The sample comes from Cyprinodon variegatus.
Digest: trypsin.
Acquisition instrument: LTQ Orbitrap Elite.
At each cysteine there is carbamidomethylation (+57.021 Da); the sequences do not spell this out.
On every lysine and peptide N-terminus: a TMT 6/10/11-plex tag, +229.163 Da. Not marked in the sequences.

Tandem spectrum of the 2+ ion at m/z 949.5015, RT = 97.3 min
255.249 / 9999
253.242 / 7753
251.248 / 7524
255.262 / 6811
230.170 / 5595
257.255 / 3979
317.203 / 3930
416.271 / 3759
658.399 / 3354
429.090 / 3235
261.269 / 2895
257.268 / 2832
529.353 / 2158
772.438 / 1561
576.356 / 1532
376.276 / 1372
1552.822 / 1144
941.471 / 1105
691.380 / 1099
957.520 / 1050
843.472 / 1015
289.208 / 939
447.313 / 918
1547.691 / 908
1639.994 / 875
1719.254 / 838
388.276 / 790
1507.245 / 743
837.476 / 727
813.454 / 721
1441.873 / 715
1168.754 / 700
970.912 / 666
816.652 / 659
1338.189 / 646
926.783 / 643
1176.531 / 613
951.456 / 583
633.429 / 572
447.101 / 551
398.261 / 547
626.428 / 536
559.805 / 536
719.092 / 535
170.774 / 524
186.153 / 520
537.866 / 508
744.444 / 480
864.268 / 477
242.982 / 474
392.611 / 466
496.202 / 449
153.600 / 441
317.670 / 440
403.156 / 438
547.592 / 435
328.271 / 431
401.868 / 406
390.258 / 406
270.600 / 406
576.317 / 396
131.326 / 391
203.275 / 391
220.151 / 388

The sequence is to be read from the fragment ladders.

In neutral form, the 2+ precursor at m/z 949.5015 has a mass of 1896.988 Da.

y series (read from the C-terminus; start 19.018, water plus a proton):
y1 376.276: +357.258 = K(+229.16)
y2 447.313: +71.037 = A
y3 576.356: +129.043 = E
y4 691.380: +115.024 = D
y6 941.471: +250.091 = a mass that would fit S + Y
Mass difference, last y ion to MH+: 956.52 = a gap, not read here

b fragments, read from the N-terminus, starting with one proton (1.007):
b1 317.203: +316.196 = S with the terminal +229.16
b2 416.271: +99.068 = V
b3 529.353: +113.082 = L/I
b4 658.399: +129.046 = E
b5 772.438: +114.039 = N
b6 843.472: +71.034 = A
b7 957.520: +114.048 = N

These singly charged ions give only part of the sequence: SVLENAN[250.091 Da]DEAK. Read L as L or I.

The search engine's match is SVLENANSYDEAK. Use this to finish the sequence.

SY accounts for the 250.091 gap (calc. 250.095).
Whole peptide: calculated 1896.983 Da, measured 1896.988.

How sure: 99%
Identified fragments:
  230.170 intact tag
  289.208 a1
  317.203 b1
  376.276 y1
  388.276 a2
  398.261 b2-H2O
  416.271 b2
  447.313 y2
  529.353 b3
  576.356 y3
  658.399 b4
  691.380 y4
  744.444 a5
  772.438 b5
  843.472 b6
  941.471 y6
  957.520 b7